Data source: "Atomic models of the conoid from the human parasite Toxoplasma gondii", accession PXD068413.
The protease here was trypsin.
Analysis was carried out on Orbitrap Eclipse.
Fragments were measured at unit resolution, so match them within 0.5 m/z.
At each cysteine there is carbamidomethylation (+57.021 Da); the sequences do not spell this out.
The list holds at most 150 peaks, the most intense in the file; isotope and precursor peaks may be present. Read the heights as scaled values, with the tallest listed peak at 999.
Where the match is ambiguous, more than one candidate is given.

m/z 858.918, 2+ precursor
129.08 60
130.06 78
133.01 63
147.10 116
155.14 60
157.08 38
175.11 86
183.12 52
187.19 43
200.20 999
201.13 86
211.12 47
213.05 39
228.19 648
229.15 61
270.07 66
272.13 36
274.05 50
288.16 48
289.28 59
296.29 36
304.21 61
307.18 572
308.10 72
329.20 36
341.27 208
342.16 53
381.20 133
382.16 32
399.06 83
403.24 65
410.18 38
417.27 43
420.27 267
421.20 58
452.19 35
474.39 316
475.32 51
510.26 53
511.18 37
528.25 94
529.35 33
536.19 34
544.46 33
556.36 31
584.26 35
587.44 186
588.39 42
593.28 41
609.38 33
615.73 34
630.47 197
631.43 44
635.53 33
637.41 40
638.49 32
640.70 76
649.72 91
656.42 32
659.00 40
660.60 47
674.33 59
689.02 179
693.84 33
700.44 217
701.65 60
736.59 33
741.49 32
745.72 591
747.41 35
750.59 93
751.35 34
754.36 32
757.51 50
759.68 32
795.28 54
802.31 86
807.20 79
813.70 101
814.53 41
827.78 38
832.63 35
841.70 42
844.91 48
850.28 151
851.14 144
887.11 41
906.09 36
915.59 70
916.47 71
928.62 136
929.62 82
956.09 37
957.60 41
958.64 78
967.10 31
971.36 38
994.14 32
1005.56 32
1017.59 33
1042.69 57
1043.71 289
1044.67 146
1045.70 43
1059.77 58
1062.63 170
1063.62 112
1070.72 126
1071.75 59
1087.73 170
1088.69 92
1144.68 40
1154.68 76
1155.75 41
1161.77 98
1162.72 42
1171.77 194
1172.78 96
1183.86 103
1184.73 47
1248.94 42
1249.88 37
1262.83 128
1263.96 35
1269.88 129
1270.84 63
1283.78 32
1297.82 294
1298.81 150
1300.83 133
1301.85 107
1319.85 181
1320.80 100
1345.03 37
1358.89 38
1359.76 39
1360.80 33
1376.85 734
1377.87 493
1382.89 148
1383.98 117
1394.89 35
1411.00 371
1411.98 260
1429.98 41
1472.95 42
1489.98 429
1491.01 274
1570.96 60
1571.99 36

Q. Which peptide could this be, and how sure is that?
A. EGTEEQDDILIAVER
Confidence: near certain, 99%
Alternative assignments: none in contention

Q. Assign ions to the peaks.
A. 474.39: y4+; 1043.71: y9+; 700.44: y6+; 1171.77: y10+; 587.44: y5+; 850.28: p-H2O++; 1044.67: y9+ isotope; 928.62: y8+; 1300.83: y11+; 1301.85: y11+ isotope; 813.70: y7+; 1172.78: y10+ isotope; 528.25: b5-H2O+; 175.11: y1+; 929.62: y8+ isotope; 1154.68: y10-NH3+; 403.24: y3+; 304.21: y2+; 1570.96: y14-NH3+; 674.33: b6+; 475.32: y4+ isotope; 288.16: b3+; 187.19: b2+; 417.27: b4+; 588.39: y5+ isotope; 1155.75: y10-NH3+ isotope; 814.53: y7+ isotope; 1571.99: y14-NH3+ isotope; 529.35: b5-H2O+ isotope; 1017.59: b9+; 656.42: b6-H2O+; 1283.78: y11-NH3+